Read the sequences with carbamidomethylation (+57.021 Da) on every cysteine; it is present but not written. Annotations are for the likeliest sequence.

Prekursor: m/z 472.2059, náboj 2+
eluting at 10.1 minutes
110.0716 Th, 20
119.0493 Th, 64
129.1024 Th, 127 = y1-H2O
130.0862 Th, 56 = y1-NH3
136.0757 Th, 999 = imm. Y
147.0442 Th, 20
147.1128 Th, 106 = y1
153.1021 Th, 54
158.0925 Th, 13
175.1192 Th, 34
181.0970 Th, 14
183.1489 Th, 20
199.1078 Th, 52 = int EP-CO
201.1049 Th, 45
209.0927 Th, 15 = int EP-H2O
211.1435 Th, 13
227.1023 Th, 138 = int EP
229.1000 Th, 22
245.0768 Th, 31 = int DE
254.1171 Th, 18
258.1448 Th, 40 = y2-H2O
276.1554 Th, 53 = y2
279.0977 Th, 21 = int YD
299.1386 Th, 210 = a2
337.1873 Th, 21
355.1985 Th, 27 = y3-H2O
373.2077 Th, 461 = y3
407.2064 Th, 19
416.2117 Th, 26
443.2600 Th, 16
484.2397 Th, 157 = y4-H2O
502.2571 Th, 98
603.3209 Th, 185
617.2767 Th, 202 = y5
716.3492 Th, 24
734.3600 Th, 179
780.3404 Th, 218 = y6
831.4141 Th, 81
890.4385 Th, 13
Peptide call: YYDEPEK (confidence 0.99)
Molecular formula: C43H58N8O16 | Theoretical neutral mass: 942.3971 Da | Matched intensity: 75% | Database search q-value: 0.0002 | Species: Apis mellifera | Observed mass: 942.397 Da

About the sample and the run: Material from Apis mellifera was analysed. Protein digestion was performed with trypsin. Source instrument: Q Exactive.